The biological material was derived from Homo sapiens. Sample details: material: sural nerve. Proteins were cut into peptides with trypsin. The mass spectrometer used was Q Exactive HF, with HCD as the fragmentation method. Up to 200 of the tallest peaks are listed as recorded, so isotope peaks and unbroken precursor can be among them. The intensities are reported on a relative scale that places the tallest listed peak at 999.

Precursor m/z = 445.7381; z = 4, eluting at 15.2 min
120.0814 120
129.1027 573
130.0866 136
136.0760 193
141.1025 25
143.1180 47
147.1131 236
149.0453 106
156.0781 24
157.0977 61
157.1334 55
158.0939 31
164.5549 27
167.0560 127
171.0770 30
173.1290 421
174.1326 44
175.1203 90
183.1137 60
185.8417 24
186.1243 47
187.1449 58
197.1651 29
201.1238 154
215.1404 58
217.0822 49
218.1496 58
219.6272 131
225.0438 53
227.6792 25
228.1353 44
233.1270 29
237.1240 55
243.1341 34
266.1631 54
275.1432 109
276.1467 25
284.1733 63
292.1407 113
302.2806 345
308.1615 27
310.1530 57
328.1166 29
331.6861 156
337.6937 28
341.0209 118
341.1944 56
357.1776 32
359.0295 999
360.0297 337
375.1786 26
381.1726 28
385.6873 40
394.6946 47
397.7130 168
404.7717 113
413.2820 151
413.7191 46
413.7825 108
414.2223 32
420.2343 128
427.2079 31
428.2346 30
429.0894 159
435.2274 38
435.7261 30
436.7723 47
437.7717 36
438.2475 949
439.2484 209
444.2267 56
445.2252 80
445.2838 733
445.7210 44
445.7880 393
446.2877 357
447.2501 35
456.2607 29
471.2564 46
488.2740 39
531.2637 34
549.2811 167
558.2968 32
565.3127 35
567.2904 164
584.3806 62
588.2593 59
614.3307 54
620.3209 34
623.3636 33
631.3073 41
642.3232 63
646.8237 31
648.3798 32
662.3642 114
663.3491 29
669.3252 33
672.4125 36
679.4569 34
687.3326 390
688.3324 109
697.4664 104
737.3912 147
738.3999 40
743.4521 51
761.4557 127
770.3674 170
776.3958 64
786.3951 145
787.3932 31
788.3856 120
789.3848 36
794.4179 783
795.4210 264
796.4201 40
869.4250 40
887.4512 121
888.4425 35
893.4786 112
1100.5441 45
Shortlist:
- VGGKESEVTVGGLEPGHK (0.99)
Modifications: none
Elemental formula: C76H126N22O27
Monoisotopic mass: 1778.9163 Da
Matched intensity: 49%
Cleavages seen: 12 of 17
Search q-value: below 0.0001
Protein match: Tenascin-X (TNXB, P22105)
Residues: 1418-1435
Order not fixed by the main ion series: V1-G2, G3-E5, S6-E7, G12-L13
What each peak is: 147.1131 = y1; 284.1733 = y2; 341.1944 = y3; 438.2475 = y4; 219.6272 = y4^2+; 567.2904 = y5; 737.3912 = y7; 794.4179 = y8; 397.7130 = y8^2+; 893.4786 = y9; 157.0977 = b2; 471.2564 = b5; 687.3326 = b7; 786.3951 = b8; 887.4512 = b9; 130.0866 = y1-17; 266.1631 = y2-18; 420.2343 = y4-18; 549.2811 = y5-18; 275.1432 = y5-18^2+; 662.3642 = y6-18; 663.3491 = y6-17; 331.6861 = y6-18^2+; 646.8237 = y13-17^2+; 669.3252 = b7-18; 435.2274 = b9-18^2+; 129.1027 = a2; 186.1243 = a3; 173.1290 = internal-VT-28; 183.1137 = internal-VT-18; 201.1238 = internal-VT; 215.1404 = internal-LE-28; 217.0822 = internal-ES; 228.1353 = internal-GGL; 243.1341 = internal-LE; 292.1407 = internal-PGH; 357.1776 = internal-GGLE; 174.1326 = internal-VT-28 isotope; 435.7261 = b9-18^2+ isotope; 439.2484 = y4 isotope; 688.3324 = b7 isotope; 738.3999 = y7 isotope; 787.3932 = b8 isotope; 795.4210 = y8 isotope; 796.4201 = y8 2nd isotope